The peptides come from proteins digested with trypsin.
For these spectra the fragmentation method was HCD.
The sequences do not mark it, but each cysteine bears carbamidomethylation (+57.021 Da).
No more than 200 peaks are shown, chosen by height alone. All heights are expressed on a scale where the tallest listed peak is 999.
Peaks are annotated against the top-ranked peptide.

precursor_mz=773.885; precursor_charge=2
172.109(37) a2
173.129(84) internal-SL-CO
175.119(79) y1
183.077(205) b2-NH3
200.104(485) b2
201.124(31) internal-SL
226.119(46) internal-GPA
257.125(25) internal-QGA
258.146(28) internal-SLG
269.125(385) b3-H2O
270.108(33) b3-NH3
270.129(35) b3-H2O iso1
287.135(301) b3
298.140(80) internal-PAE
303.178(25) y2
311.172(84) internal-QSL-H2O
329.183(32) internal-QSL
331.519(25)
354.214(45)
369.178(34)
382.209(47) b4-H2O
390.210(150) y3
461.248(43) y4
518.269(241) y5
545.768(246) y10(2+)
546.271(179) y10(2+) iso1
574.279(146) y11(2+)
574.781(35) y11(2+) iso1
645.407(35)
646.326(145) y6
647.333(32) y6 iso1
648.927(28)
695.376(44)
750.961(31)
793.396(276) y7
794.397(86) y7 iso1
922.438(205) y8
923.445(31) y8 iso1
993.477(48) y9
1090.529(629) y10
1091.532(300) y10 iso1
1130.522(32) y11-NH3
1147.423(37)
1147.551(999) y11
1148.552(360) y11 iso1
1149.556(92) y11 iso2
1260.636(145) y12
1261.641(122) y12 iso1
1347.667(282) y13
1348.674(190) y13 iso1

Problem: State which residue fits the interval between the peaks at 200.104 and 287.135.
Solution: Gap: 87.031 | Match: serine (S) | Residue mass: 87.032

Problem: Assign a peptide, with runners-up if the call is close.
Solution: {"AQSLGPAEFQGASQR": 0.99}

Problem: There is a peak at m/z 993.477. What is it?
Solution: Peak m/z 993.477 -> y9: the last 9 residues (AEFQGASQR), charge 1+.

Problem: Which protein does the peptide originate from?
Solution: Serine/threonine-protein kinase PAK 6 (PAK6, Q9NQU5), residues 177 to 191.

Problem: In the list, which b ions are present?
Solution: b2 and b3.

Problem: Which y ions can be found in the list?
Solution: y1, y2, y3, y4, y5, y6, y7, y8, y9, y10, y11, y12 and y13.